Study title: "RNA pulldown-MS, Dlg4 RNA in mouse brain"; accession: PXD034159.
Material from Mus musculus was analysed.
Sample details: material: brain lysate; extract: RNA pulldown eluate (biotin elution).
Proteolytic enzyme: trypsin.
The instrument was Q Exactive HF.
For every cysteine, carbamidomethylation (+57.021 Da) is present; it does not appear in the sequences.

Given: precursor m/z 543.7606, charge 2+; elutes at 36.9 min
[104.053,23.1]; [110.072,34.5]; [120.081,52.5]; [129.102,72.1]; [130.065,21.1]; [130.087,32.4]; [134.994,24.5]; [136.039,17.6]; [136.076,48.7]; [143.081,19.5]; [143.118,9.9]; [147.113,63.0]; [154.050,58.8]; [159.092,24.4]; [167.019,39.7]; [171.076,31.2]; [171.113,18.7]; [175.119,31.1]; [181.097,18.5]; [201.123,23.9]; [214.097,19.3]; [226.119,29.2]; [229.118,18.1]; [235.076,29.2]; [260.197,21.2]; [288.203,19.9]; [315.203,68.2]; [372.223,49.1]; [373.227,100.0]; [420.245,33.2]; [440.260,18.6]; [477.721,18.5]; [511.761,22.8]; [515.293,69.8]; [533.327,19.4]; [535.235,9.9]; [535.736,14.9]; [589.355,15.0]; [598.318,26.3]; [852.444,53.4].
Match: SM[Oxidation]DGFLSSVK
ID confidence: 0.90
Modifications: oxidation on M2; Chemical formula: C46H75N11O17S; Calculated mass: 1085.5063 Da; Precursor mass error: +0.3 ppm; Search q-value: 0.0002; Taxon: Mus musculus
Matched peaks: imm M at 104.053 | imm F at 120.081 | y(1)-H2O at 129.102 | y(1)-NH3 at 130.087 | y(1) at 147.113 | b(2)-CH4SO at 171.076 | b(2) at 235.076 | y(3)-H2O at 315.203 | y(4) at 420.245 | precursor-CH4SO^2 at 511.761 | y(5) at 533.327 | y(8) at 852.444